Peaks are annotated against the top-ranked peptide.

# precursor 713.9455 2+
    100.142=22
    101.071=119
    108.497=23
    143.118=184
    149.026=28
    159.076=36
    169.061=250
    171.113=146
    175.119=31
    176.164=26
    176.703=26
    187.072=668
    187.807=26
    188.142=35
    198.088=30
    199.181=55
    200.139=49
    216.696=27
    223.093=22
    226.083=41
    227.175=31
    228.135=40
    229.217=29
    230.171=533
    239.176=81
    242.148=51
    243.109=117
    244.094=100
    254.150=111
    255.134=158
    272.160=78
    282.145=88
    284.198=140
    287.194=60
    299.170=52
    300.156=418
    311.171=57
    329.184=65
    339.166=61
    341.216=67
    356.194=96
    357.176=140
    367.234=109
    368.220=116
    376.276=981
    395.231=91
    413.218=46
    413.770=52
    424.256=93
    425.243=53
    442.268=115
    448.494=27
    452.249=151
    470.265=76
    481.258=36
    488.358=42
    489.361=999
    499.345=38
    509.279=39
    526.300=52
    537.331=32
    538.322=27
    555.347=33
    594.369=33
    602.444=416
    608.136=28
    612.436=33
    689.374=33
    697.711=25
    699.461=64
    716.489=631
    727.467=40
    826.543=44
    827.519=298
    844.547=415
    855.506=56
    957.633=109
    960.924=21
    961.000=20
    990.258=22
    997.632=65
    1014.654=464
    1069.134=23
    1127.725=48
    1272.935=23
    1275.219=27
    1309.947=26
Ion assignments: 376.276 -> y1, 489.361 -> y2, 602.444 -> y3, 716.489 -> y4, 844.547 -> y5, 957.633 -> y6, 1014.654 -> y7, 187.072 -> b2, 300.156 -> b3, 470.265 -> b5, 699.461 -> y4-NH3, 827.519 -> y5-NH3, 997.632 -> y7-NH3, 169.061 -> b2-H2O, 282.145 -> b3-H2O, 395.231 -> b4-H2O, 452.249 -> b5-H2O, 159.076 -> a2, 272.160 -> a3, 442.268 -> a5, 143.118 -> int. GL-CO, 171.113 -> int. GL, 199.181 -> int. LL-CO, 200.139 -> int. NL-CO, 227.175 -> int. LL, 228.135 -> int. NL, 242.148 -> int. LQ, 243.109 -> int. QN, 284.198 -> int. GLL, 299.170 -> int. GLQ, 341.216 -> int. NLL, 356.194 -> int. LQN, 413.218 -> int. GLQN, 101.071 -> imm. Q, 230.171 -> whole tag
Peptide: EGLLGLQNLLK[TMT6plex] [high]
Modified residues: a TMT 6/10/11-plex tag on K11 | Elemental formula: C62[13C]4H116N15[15N]O18 | Calculated mass: 1425.8758 Da | Mass error: +0.4 ppm | Share of listed intensity explained: 77% | Neutral mass: 1425.876 Da | Residues the ladder does not order: E1-G2

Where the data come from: The origin of the sample is Mus musculus. Proteolysis: trypsin. These spectra were measured on LTQ Orbitrap Velos. Note that fragments of known charge are reported as if singly charged.